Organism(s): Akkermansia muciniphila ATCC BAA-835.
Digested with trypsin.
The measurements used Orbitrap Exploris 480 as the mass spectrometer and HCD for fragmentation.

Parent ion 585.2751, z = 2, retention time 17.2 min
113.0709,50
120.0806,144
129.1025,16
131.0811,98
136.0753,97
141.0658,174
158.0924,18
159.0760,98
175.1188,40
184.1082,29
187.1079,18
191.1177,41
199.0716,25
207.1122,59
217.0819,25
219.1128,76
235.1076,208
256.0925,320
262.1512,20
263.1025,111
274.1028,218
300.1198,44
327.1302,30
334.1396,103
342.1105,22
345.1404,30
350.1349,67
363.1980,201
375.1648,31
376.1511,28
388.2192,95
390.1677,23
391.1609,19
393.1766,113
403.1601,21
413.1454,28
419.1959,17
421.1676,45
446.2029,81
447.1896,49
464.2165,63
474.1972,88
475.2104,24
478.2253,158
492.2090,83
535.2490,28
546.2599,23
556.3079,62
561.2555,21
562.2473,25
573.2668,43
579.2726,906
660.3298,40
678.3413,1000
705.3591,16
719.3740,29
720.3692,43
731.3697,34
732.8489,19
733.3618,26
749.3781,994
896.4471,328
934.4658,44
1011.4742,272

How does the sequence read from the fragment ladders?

The uncharged mass of the precursor at m/z 585.2751 (2+) is 1168.536 Da.

Reading from the C-terminal end, the y series starts at water plus a proton (19.018):
y1 175.1188: +156.1010 = R
y2 262.1512: +87.0324 = S
y3 363.1980: +101.0468 = T
y4 478.2253: +115.0273 = D
y5 579.2726: +101.0473 = T
y6 678.3413: +99.0687 = V
y7 749.3781: +71.0368 = A
y8 896.4471: +147.0690 = F
y9 1011.4742: +115.0271 = D
Remaining mass between the last y ion and MH+: 158.07 = a mass that would fit A + S, or G + T

Reading the b ions from the N-terminus, with a proton (1.007) as the start:
b2 159.0760: +158.0687 = a mass that would fit A + S, or G + T
b3 274.1028: +115.0268 = D
b4 421.1676: +147.0648 = F
b5 492.2090: +71.0414 = A

So far the sequence reads [158.0687]DFAVTDTSR, with masses in place of the unread parts.

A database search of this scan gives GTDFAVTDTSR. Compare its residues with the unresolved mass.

158.0687 Da is GT, whose residues add up to 158.069.
Its calculated mass is 1168.536 Da, and the precursor gives 1168.536.

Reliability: firm, 99%
Peak assignments:
imm. F 120.08
a2+ 131.08
b2-H2O+ 141.07
y1-NH3+ 158.09
b2+ 159.08
y1+ 175.12
int(FA-CO) 191.12
int(TD-H2O) 199.07
int(TD) 217.08
int(FA) 219.11
int(DF-CO) 235.11
b3-H2O+ 256.09
y2+ 262.15
int(DF) 263.10
b3+ 274.10
int(DFA) 334.14
y3+ 363.20
a4+ 393.18
b4-H2O+ 403.16
b4+ 421.17
a5+ 464.22
b5-H2O+ 474.20
y4+ 478.23
b5+ 492.21
y5-NH3+ 562.25
b6-H2O+ 573.27
y5+ 579.27
y6-H2O+ 660.33
y6+ 678.34
y7-H2O+ 731.37
y7+ 749.38
y8+ 896.45
y9+ 1011.47